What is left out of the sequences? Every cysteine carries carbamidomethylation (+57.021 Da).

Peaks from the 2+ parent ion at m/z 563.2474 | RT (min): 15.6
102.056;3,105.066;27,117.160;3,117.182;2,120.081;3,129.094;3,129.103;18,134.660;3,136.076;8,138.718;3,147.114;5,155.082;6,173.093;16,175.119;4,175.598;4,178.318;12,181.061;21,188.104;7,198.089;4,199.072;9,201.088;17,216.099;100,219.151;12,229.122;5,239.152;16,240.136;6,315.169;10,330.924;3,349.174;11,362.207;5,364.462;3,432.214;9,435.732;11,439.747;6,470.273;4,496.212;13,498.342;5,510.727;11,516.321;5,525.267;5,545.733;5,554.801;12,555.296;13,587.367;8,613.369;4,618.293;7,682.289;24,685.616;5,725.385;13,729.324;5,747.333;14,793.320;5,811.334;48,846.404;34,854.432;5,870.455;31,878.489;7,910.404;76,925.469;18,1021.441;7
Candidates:
#1 SQVEWM(+15.99)SDK 99%
Modifications: oxidation on M6 | Elemental formula: C47H72N12O18S | Error: -0.5 ppm | Explained intensity: 55% | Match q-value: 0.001 | Organism: Homo sapiens | Neutral mass: 1124.480 Da | Residues whose order the peaks leave open: S1-Q2, S7-D8
Peak annotations:
102.056;3 <immonium E>,105.066;27 <?>,117.160;3 <?>,117.182;2 <?>,120.081;3 <?>,129.094;3 <?>,129.103;18 <y1-H2O>,134.660;3 <?>,136.076;8 <?>,138.718;3 <?>,147.114;5 <y1>,155.082;6 <?>,173.093;16 <?>,175.119;4 <?>,175.598;4 <?>,178.318;12 <?>,181.061;21 <?>,188.104;7 <a2>,198.089;4 <b2-H2O>,199.072;9 <b2-NH3>,201.088;17 <?>,216.099;100 <b2>,219.151;12 <?>,229.122;5 <internal VE>,239.152;16 <?>,240.136;6 <?>,315.169;10 <b3>,330.924;3 <?>,349.174;11 <y3>,362.207;5 <?>,364.462;3 <?>,432.214;9 <y4-CH4SO>,435.732;11 <?>,439.747;6 <?>,470.273;4 <?>,496.212;13 <y4>,498.342;5 <?>,510.727;11 <y8-H2O^2+>,516.321;5 <?>,525.267;5 <?>,545.733;5 <?>,554.801;12 <?>,555.296;13 <?>,587.367;8 <?>,613.369;4 <?>,618.293;7 <y5-CH4SO>,682.289;24 <y5>,685.616;5 <?>,725.385;13 <?>,729.324;5 <?>,747.333;14 <y6-CH4SO>,793.320;5 <y6-H2O>,811.334;48 <y6>,846.404;34 <y7-CH4SO>,854.432;5 <?>,870.455;31 <?>,878.489;7 <?>,910.404;76 <y7>,925.469;18 <?>,1021.441;7 <y8-NH3>

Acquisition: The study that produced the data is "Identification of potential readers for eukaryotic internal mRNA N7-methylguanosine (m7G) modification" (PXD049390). Sampled organism(s): Homo sapiens. The sample: strain: HepG2; material: cell lysate; extract: biotinylated RNA probe streptavidin pull-down; fraction: gel band 03. Enzymatic digestion was performed using trypsin. What were the spectra measured on? Orbitrap Fusion Lumos.